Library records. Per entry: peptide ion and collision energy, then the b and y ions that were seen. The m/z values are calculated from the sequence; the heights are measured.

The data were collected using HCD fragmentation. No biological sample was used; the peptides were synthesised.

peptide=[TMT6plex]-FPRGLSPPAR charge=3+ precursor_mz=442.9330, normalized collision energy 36
[887.530, 3] b6
[853.500, 1] y8
[697.399, 30] y7
[687.414, 1] b4
[640.378, 6] y6
[576.840, 20] b9²⁺
[541.321, 23] b8²⁺
[527.294, 33] y5
[492.795, 10] b7²⁺
[475.780, 20] y9²⁺
[474.291, 1] b2
[444.269, 100] b6²⁺
[440.262, 52] y4
[427.254, 4] y8²⁺
[400.753, 9] b5²⁺
[377.239, 41] b1
[344.211, 9] b4²⁺
[343.209, 25] y3
[315.700, 18] b3²⁺
[264.150, 1] y5²⁺
[246.156, 4] y2
[220.634, 14] y4²⁺
[175.119, 71] y1

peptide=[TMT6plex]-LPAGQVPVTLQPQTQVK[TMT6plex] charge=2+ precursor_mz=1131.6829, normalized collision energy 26
[1920.112, 18] y16
[1887.090, 3] b16
[1823.059, 1] y15
[1788.022, 2] b15
[1752.022, 3] y14
[1695.000, 1] y13
[1659.963, 1] b14
[1566.942, 9] y12
[1558.915, 3] b13
[1467.873, 90] y11
[1370.820, 2] y10
[1333.804, 35] b11
[1271.752, 18] y9
[1205.745, 13] b10
[1170.704, 11] y8
[1092.661, 12] b9
[1057.620, 20] y7
[991.614, 16] b8
[960.559, 25] y16²⁺
[929.562, 100] y6
[892.545, 2] b7
[832.509, 2] y5
[795.493, 83] b6
[734.440, 5] y11²⁺
[704.450, 13] y4
[696.424, 48] b5
[603.403, 11] y3
[568.366, 7] b4
[511.344, 9] b3
[475.344, 12] y2
[440.307, 2] b2
[376.276, 32] y1
[343.254, 68] b1

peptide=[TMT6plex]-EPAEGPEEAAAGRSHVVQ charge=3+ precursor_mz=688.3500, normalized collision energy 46
[1253.623, 1] y12
[1210.579, 1] b10
[1139.542, 1] b9
[1124.581, 4] y11
[1068.505, 3] b8
[995.538, 8] y10
[939.462, 11] b7
[924.501, 11] y9
[859.918, 4] b15²⁺
[853.464, 11] y8
[810.419, 1] b6
[791.389, 2] b14²⁺
[782.427, 8] y7
[747.873, 8] b13²⁺
[725.405, 2] y6
[713.367, 98] b5
[656.345, 58] b4
[527.303, 52] b3
[482.272, 4] y4
[456.266, 20] b2
[427.236, 3] y8²⁺
[359.213, 100] b1
[246.145, 10] y2
[147.076, 37] y1

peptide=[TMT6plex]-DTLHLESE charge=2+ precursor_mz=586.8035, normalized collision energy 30
[938.514, 1] b6
[809.472, 5] b5
[696.388, 24] b4
[614.278, 2] y5
[559.329, 33] b3
[513.277, 21] b7²⁺
[477.219, 2] y4
[469.761, 71] b6²⁺
[446.245, 4] b2
[405.240, 32] b5²⁺
[364.135, 2] y3
[348.698, 100] b4²⁺
[345.197, 2] b1
[235.092, 10] y2
[148.060, 4] y1

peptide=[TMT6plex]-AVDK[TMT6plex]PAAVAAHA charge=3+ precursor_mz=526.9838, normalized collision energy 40
[872.561, 1] b4
[676.919, 18] b10²⁺
[641.400, 76] b9²⁺
[605.882, 76] b8²⁺
[556.347, 100] b7²⁺
[520.829, 34] b6²⁺
[515.303, 24] b3
[485.310, 2] b5²⁺
[436.784, 22] b4²⁺
[400.276, 5] b2
[369.188, 3] y4
[301.207, 7] b1
[298.151, 7] y3
[227.114, 52] y2

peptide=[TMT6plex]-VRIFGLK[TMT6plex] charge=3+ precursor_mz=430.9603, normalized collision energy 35
[915.598, 6] b6
[806.534, 12] y5
[802.514, 5] b5
[745.492, 1] b4
[693.450, 34] y4
[546.381, 93] y3
[489.360, 35] y2
[485.340, 5] b2
[481.821, 5] y6²⁺
[458.303, 7] b6²⁺
[401.760, 11] b5²⁺
[376.276, 100] y1
[373.250, 4] b4²⁺
[347.228, 1] y4²⁺
[329.239, 18] b1
[299.716, 3] b3²⁺
[245.184, 5] y2²⁺
[243.174, 49] b2²⁺

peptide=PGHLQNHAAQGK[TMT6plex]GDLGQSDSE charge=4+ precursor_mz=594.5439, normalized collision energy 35
[926.459, 11] b9
[905.979, 12] b16²⁺
[877.468, 7] b15²⁺
[855.422, 7] b8
[820.926, 20] b14²⁺
[784.385, 12] b7
[763.413, 4] b13²⁺
[743.372, 5] b20³⁺
[734.902, 7] b12²⁺
[714.361, 12] b19³⁺
[676.019, 3] b18³⁺
[661.325, 3] y11²⁺
[657.650, 3] y17³⁺
[647.326, 48] b6
[647.008, 12] b17³⁺
[604.322, 33] b16³⁺
[585.315, 22] b15³⁺
[556.273, 3] b11²⁺
[547.620, 87] b14³⁺
[533.283, 10] b5
[527.763, 15] b10²⁺
[509.278, 5] b13³⁺
[490.271, 11] b12³⁺
[463.733, 27] b9²⁺
[437.151, 4] y4
[428.215, 50] b8²⁺
[405.224, 16] b4
[392.696, 46] b7²⁺
[371.185, 2] b11³⁺
[352.177, 3] b10³⁺
[350.119, 4] y3
[292.140, 35] b3
[235.092, 97] y2
[155.081, 6] b2
[148.060, 100] y1

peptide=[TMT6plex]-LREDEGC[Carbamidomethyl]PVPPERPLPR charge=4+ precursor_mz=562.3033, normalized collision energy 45
[1157.679, 1] y10
[1089.520, 7] b7
[961.558, 23] y8
[929.489, 11] b6
[872.468, 6] b5
[864.505, 10] y7
[767.452, 3] y6
[752.390, 6] y13²⁺
[743.425, 10] b4
[687.869, 4] y12²⁺
[659.358, 6] y11²⁺
[643.324, 9] b9²⁺
[638.410, 4] y5
[628.398, 3] b3
[593.790, 13] b8²⁺
[579.343, 20] y10²⁺
[545.263, 91] b7²⁺
[499.355, 1] b2
[482.309, 69] y4
[481.283, 83] y8²⁺
[465.248, 54] b6²⁺
[436.737, 26] b5²⁺
[432.756, 17] y7²⁺
[385.256, 4] y3
[372.216, 100] b4²⁺
[343.254, 16] b1
[319.708, 13] y5²⁺
[314.703, 7] b3²⁺
[272.172, 27] y2
[250.181, 16] b2²⁺
[175.119, 59] y1

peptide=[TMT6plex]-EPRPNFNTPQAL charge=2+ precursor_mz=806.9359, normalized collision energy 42
[1410.733, 2] b10
[1254.659, 23] y11
[1185.621, 7] b8
[1157.606, 40] y10
[1084.574, 11] b7
[1001.505, 3] y9
[970.531, 3] b6
[823.462, 4] b5
[741.389, 2] b11²⁺
[705.870, 29] b10²⁺
[641.841, 15] b9²⁺
[627.833, 4] y11²⁺
[612.367, 12] b3
[593.314, 24] b8²⁺
[579.307, 94] y10²⁺
[542.790, 38] b7²⁺
[529.298, 10] y5
[485.769, 6] b6²⁺
[456.266, 6] b2
[428.250, 20] y4
[359.213, 100] b1
[203.139, 9] y2
[132.102, 21] y1

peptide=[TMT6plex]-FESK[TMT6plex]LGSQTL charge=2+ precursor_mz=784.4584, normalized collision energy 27
[1191.678, 6] y9
[1062.636, 14] y8
[975.604, 3] y7
[950.571, 4] b4
[718.911, 100] b9²⁺
[668.387, 85] b8²⁺
[618.346, 4] y6
[604.358, 19] b7²⁺
[593.313, 4] b3
[560.842, 12] b6²⁺
[532.331, 31] b5²⁺
[531.821, 2] y8²⁺
[506.281, 23] b2
[377.239, 16] b1
[361.208, 2] y3
[233.150, 2] y2